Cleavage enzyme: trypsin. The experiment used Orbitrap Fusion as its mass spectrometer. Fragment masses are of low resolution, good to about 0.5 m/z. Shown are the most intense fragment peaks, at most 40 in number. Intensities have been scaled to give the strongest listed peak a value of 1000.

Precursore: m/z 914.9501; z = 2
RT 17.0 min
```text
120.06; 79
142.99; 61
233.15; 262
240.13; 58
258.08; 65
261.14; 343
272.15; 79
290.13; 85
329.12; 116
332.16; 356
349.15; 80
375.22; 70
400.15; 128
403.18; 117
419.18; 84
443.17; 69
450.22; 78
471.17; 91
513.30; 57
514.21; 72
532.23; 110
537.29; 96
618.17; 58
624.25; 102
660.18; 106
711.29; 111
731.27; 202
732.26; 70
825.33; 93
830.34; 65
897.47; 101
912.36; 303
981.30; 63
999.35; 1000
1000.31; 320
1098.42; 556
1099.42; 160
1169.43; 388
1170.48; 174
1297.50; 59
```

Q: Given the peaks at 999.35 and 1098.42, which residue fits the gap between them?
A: The gap is 99.07, which matches valine (V), residue mass 99.07.

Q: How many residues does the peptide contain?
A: 18 residues in total.

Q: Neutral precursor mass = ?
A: Evaluating 2 × (m/z − 1.00728) gives 1827.886 Da.

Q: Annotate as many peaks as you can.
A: 999.35 = y10; 1098.42 = y11; 1169.43 = y12; 332.16 = b3; 261.14 = b2; 1000.31 = y10 isotope; 912.36 = y9; 233.15 = a2; 731.27 = b7; 1170.48 = y12 isotope; 1099.42 = y11 isotope; 403.18 = b4; 711.29 = y7; 532.23 = b5; 660.18 = b6; 624.25 = y6; 537.29 = y5; 825.33 = y8; 349.15 = y3; 120.06 = immonium F; 450.22 = y4; 514.21 = b5-H2O; 375.22 = a4; 732.26 = b7 isotope; 830.34 = b8; 981.30 = y10-H2O; 1297.50 = y13

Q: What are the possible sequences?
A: LFAAEQAVSSNSSSTTTK (confidence 99%)

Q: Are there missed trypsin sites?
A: Zero missed sites.

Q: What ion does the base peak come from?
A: m/z 999.35 is y10: the last 10 residues (SSNSSSTTTK), charge 1+.

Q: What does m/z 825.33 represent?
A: The peak at m/z 825.33 is the ion y8, which here means the last 8 residues (NSSSTTTK), charge 1+.